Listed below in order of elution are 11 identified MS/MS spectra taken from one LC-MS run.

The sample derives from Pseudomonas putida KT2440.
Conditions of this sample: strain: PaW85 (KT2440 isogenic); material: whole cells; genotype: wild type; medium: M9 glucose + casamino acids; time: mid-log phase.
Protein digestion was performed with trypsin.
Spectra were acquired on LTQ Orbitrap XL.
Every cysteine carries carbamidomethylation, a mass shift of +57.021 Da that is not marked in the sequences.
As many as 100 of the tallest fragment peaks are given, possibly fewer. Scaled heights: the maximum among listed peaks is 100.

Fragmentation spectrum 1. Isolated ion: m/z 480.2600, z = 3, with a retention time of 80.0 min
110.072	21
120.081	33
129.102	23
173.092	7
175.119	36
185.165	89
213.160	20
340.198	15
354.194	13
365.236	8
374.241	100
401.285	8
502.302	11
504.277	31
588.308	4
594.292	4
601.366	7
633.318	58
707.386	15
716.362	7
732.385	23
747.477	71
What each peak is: 633.318 y5, 175.119 y1, 504.277 y4, 732.385 y6, 110.072 imm H, 707.386 b6, 354.194 b6++, 594.292 b5
Peptide call: KHAQELVESLER
How sure: strong
PTMs: none
Bond coverage: 5 of 11
Protein match: Protein phosphatase CheZ (cheZ, Q88EW3)
Protein positions: 17-28

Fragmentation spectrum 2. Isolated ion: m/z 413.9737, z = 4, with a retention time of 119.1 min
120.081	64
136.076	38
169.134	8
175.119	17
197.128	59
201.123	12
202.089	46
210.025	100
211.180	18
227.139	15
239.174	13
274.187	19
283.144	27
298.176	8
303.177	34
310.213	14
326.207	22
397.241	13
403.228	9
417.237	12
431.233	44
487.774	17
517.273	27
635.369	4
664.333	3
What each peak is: 120.081 imm F, 431.233 b7++, 274.187 y2, 487.774 b8++, 175.119 y1, 403.228 y3, 635.369 b5
Peptide call: LLDRHPELFEEVR
How sure: very strong
PTMs: none
Bond coverage: 6 of 12
Protein match: Antitoxin of the type II toxin-antitoxin MqsRA system and DNA-binding transcriptional repressor (mqsA, Q88F94)
Protein positions: 119-131

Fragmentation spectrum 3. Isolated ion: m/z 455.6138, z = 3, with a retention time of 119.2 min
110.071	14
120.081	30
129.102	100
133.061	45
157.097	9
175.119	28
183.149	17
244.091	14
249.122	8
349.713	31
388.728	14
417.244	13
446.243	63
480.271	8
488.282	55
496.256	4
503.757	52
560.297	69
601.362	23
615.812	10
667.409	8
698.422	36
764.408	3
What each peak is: 488.282 y4, 698.422 y6, 349.713 y6++, 175.119 y1, 601.362 y5, 417.244 y3, 667.409 b7
Peptide call: VKLTGPAPLALER
How sure: strong
PTMs: none
Bond coverage: 5 of 12

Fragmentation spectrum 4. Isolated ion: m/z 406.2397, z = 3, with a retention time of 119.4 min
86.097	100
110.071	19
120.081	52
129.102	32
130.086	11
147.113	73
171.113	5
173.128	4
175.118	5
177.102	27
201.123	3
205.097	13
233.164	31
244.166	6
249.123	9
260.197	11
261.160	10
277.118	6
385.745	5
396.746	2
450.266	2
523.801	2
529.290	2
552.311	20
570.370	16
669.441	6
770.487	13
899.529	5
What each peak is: 86.097 imm L/I, 147.113 y1, 120.081 imm F, 129.102 y1-H2O, 177.102 internal GF-CO, 552.311 y10++, 570.370 y5, 205.097 internal GF, 770.487 y7, 130.086 y1-NH3, 249.123 internal FE-CO, 244.166 y2, 669.441 y6, 277.118 internal FE, 899.529 y8, 171.113 b2, 385.745 y7++, 173.128 internal TV-CO, 201.123 internal TV, 523.801 y9++, 450.266 y8++
Peptide call: LGFETVGRLPK
How sure: very strong
PTMs: none
Bond coverage: 8 of 10
Protein match: Acetyltransferase, GNAT family (PP_2421, Q88K70)
Protein positions: 126-136

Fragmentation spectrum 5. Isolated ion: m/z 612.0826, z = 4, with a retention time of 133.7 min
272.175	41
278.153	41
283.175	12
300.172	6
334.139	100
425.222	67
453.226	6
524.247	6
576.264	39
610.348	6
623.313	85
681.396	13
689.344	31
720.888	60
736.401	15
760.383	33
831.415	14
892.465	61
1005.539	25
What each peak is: 892.465 b9, 720.888 y14++, 576.264 y5, 760.383 y7, 689.344 y6, 1005.539 b10, 831.415 y8, 283.175 internal PGK
Peptide call: LAQAHVSQGLPGKLDVAALDDAQK
How sure: strong
PTMs: none
Bond coverage: 6 of 23
Protein match: Leucine--tRNA ligase (leuS, Q88DN1)
Protein positions: 684-707

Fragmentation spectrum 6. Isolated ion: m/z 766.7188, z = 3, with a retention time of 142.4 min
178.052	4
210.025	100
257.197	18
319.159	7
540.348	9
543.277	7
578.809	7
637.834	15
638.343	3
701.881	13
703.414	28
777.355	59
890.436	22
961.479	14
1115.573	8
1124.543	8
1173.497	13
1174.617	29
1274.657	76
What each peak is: 777.355 y7, 1174.617 b12, 703.414 b7, 890.436 y8, 961.479 y9, 540.348 b6, 1124.543 y10, 319.159 y3, 578.809 b12-H2O++, 543.277 y5-NH3
Peptide call: KGGVVVYPTDSAYALGCQIGDK
How sure: strong
PTMs: only the fixed ones
Bond coverage: 7 of 21
Protein match: Maturation enzyme (yciO, Q88EG5)
Protein positions: 38-59

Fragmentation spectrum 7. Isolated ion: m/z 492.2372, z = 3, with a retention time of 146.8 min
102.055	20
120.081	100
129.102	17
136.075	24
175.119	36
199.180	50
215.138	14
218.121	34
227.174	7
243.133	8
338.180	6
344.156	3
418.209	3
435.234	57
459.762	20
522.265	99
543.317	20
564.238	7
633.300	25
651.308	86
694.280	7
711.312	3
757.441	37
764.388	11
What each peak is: 120.081 imm F, 522.265 y4, 651.308 y5, 435.234 y3, 175.119 y1, 218.121 y3++, 633.300 y5-H2O, 136.075 imm Y, 102.055 imm E, 215.138 internal LE-CO, 764.388 y6, 243.133 internal LE, 694.280 b6-NH3, 564.238 b5, 338.180 y2, 418.209 y3-NH3, 711.312 b6, 344.156 b3
Peptide call: TNQYGFLESPYR
How sure: very strong
PTMs: none
Bond coverage: 8 of 11
Protein match: DNA-directed RNA polymerase subunit beta (rpoB, Q88QP2)
Protein positions: 586-597

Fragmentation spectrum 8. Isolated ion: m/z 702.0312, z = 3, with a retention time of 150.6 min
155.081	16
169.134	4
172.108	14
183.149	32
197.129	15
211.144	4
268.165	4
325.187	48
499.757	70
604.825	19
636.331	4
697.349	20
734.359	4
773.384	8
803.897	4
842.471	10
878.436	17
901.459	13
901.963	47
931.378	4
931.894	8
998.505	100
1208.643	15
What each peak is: 998.505 y9, 499.757 y9++, 325.187 internal PLN, 183.149 internal PL-CO, 697.349 y13-NH3++, 604.825 y11++, 878.436 b9-H2O, 1208.643 y11, 172.108 a2, 901.459 y8, 773.384 y7, 211.144 internal PL, 734.359 y14++, 636.331 y6
Peptide call: QAPLNIGSDPIPQHVEGFGK
How sure: strong
PTMs: none
Bond coverage: 6 of 19
Protein match: Deoxyribodipyrimidine photo-lyase (phr, Q88PV9)
Protein positions: 174-193

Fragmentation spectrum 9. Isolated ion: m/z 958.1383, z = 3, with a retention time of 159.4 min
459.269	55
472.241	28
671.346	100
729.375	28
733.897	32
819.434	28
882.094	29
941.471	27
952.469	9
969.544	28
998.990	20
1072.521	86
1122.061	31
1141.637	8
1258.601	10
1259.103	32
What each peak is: 671.346 y7, 1072.521 y21++, 459.269 y5, 733.897 y15++, 1122.061 y22++, 729.375 b7, 819.434 y17++, 969.544 y10, 472.241 b4, 941.471 y19++, 998.990 y20++, 1258.601 y25++, 952.469 p-NH3+++, 1141.637 y12
Peptide call: DLKDSAVFDEDGNPDLTAGLKPDGIGGR
How sure: strong
PTMs: none
Bond coverage: 12 of 27
Protein match: LPS-assembly protein LptD (lptD, A0A140FVZ0)
Protein positions: 509-536

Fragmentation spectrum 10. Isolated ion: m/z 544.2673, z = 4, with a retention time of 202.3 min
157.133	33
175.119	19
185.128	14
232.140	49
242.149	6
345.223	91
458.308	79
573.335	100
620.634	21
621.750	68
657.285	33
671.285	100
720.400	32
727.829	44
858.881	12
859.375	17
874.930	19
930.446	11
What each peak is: 671.285 b12++, 573.335 y5, 345.223 y3, 458.308 y4, 621.750 b11++, 232.140 y2, 727.829 b13++, 157.133 internal AL-CO, 720.400 y6, 175.119 y1, 859.375 b15++ iso1, 185.128 internal AL, 858.881 b15++, 242.149 internal GAL
Peptide call: MDHCDGALREGVLFDLLGR
How sure: strong
PTMs: only the fixed ones
Bond coverage: 8 of 18
Protein match: Exopolyphosphatase (ppx, Q88CG5)
Protein positions: 290-308

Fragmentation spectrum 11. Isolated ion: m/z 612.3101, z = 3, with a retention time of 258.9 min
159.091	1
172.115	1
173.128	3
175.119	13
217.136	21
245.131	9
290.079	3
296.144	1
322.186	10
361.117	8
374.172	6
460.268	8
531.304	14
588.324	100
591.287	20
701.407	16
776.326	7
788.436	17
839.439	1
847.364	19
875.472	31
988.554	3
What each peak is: 588.324 y5, 875.472 y8, 217.136 a2, 847.364 b7, 788.436 y7, 701.407 y6, 531.304 y4, 175.119 y1, 245.131 b2, 460.268 y3, 361.117 internal CEA, 776.326 b6, 374.172 b3, 988.554 y9, 290.079 internal CE, 159.091 imm W
Peptide call: MLELCEALSSLGAWVR
How sure: very strong
PTMs: only the fixed ones
Bond coverage: 11 of 15
Protein match: Ribosomal protein uS12 methylthiotransferase RimO (rimO, Q88NL0)
Protein positions: 220-235